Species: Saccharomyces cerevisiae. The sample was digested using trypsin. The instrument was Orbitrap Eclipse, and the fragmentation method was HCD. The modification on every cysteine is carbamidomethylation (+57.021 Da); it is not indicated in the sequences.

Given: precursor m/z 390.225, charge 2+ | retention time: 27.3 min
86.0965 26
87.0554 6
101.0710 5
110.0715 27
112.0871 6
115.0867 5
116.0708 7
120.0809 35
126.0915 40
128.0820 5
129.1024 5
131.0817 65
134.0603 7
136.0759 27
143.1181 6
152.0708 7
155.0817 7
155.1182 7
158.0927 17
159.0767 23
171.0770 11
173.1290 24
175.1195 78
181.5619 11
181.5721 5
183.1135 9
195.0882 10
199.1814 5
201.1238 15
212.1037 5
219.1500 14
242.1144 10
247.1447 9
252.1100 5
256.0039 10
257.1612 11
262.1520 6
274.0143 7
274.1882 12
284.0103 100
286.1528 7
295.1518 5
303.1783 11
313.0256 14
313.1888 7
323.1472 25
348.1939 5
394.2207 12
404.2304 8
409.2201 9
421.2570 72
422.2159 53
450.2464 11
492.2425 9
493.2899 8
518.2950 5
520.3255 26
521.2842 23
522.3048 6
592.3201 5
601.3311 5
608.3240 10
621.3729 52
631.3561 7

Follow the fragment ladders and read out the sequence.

For the precursor at m/z 390.225 in charge state 2+, the neutral mass is 778.435 Da.

The y ladder begins at 19.018 (water plus a proton) and is read from the C-terminus:
y1 175.1195: +156.1017 = R
y2 274.1882: +99.0687 = V
y3 421.2570: +147.0688 = F
y4 520.3255: +99.0685 = V
y5 621.3729: +101.0474 = T
Step from the final y ion to the whole peptide (MH+): 158.07 = possibly A + S, or G + T (order not shown)

Reading, N- to C-terminus: <gap 158.07>TVFVR (unresolved stretches are given as masses).

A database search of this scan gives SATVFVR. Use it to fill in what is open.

- SA: calculated 158.069, observed 158.07
Total: 778.434 Da calculated, 778.435 Da from the precursor.

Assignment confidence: confident, 99%
Fragment ions: 175.12 = y1; 274.19 = y2; 421.26 = y3; 520.33 = y4; 621.37 = y5; 159.08 = b2; 158.09 = y1-NH3; 257.16 = y2-NH3; 404.23 = y3-NH3; 242.11 = b3-H2O; 131.08 = a2; 348.19 = TVF internal; 112.09 = immonium R-NH3; 120.08 = immonium F